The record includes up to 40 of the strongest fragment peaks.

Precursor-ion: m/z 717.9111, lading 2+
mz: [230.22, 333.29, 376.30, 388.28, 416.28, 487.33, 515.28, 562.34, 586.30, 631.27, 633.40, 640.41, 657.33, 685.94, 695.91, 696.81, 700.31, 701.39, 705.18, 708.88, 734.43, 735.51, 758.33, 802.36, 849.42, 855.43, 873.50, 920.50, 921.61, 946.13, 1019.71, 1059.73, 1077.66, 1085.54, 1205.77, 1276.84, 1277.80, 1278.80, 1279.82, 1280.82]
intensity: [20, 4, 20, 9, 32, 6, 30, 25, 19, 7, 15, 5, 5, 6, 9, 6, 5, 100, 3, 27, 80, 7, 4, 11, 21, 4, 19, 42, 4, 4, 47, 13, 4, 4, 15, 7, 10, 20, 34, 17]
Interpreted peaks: y1 (376.30), a1 (388.28), b1 (416.28), a2 (487.33), b2 (515.28), y2 (562.34), b3 (586.30), y3 (633.40), b4 (701.39), prec-H2O++ (708.88), y4 (734.43), y4 iso1 (735.51), b5 (802.36), y5 (849.42), b6-H2O (855.43), b6 (873.50), y6 (920.50), y6 iso1 (921.61), y7 (1019.71), b7 (1059.73)
What it could be: {"[TMT6plex]-WVADTAWK[TMT6plex]": "very strong, 99%"}
Explained intensity: 74% | Organism: Paratrimastix pyriformis | Observed mass: 1433.808 Da | Order taken from the database: none

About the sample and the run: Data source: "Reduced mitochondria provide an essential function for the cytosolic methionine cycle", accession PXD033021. The sample comes from Paratrimastix pyriformis. Experimental condition: material: cells; tmt channels: differential centrifugation subcellular fractions (LOPIT). The protease here was trypsin. For these measurements the instrument was Orbitrap Fusion and fragmentation was done by CID. Fragment tolerance: 0.5 m/z.